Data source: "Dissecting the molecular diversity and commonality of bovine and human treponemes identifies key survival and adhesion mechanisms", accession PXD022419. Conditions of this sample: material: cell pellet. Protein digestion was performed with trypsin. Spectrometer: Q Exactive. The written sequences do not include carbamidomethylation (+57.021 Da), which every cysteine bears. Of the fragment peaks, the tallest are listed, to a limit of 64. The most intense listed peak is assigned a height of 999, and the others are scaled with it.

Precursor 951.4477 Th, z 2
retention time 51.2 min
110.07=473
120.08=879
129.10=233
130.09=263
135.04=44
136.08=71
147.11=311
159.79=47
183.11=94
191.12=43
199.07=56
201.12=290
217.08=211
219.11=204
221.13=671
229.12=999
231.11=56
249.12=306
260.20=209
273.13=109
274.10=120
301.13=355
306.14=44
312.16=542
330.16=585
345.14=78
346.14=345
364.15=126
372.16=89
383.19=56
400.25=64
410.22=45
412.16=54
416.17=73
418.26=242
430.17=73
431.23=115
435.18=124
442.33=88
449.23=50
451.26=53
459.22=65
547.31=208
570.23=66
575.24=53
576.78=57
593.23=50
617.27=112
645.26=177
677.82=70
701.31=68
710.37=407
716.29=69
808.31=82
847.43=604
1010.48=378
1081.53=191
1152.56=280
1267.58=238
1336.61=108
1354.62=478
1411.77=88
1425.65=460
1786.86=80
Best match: IDTFASDAAYHYEGTLK, 99%
Formula: C86H124N20O29; Bond coverage: 14 of 16; Residues the ladder does not order: I1-D2, G14-T15
Fragment ions:
b2: 229.12
immonium F: 120.08
internal-TF-CO: 221.13
y7: 847.43
b3: 330.16
b3-H2O: 312.16
y12: 1354.62
immonium H: 110.07
y13: 1425.65
y6: 710.37
y8: 1010.48
internal-YH: 301.13
internal-DTF-H2O: 346.14
y1: 147.11
internal-TF: 249.12
a2: 201.12
y10: 1152.56
y1-NH3: 130.09
y4: 418.26
y11: 1267.58
y1-H2O: 129.10
internal-DT: 217.08
y2: 260.20
y5: 547.31
internal-FA: 219.11
y9: 1081.53
internal-DTF: 364.15
internal-DTFA: 435.18
internal-ASD: 274.10
internal-YH-CO: 273.13
y12-H2O: 1336.61
internal-AYH: 372.16
internal-ASDA: 345.14
internal-HYE: 430.17
immonium Y: 136.08
y12²⁺: 677.82
b4-H2O: 459.22
y4-H2O: 400.25
y10²⁺: 576.78
internal-DT-H2O: 199.07
internal-TF-H2O: 231.11
internal-HYE-H2O: 412.16
internal-YHYE: 593.23
internal-FAS: 306.14
internal-FA-CO: 191.12